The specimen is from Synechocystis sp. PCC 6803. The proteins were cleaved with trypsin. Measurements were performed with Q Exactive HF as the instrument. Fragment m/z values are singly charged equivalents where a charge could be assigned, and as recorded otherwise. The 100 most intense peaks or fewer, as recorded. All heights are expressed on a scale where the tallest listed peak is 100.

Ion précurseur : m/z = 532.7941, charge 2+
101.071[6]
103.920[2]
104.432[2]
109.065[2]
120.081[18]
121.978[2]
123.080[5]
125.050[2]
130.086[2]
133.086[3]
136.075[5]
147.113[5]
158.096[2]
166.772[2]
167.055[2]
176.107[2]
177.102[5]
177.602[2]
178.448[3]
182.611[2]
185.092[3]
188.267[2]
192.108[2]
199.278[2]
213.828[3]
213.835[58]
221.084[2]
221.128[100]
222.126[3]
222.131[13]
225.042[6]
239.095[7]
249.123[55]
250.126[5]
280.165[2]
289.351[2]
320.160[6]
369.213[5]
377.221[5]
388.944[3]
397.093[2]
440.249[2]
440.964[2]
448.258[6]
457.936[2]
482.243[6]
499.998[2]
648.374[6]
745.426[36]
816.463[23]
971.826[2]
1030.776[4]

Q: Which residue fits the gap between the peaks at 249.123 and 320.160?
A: A difference of 71.037 is observed; it matches alanine (A), residue mass 71.037.

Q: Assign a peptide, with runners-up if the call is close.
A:
* TFAPSLAMVK (0.99)

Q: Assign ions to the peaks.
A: [(147.113, "y1"), (377.221, "y3"), (448.258, "y4"), (648.374, "y6"), (745.426, "y7"), (816.463, "y8"), (249.123, "b2"), (320.160, "b3"), (130.086, "y1-NH3"), (221.128, "a2"), (185.092, "internal PS"), (369.213, "internal APSL"), (120.081, "Imm-F"), (222.131, "a2 isotope"), (250.126, "b2 isotope")]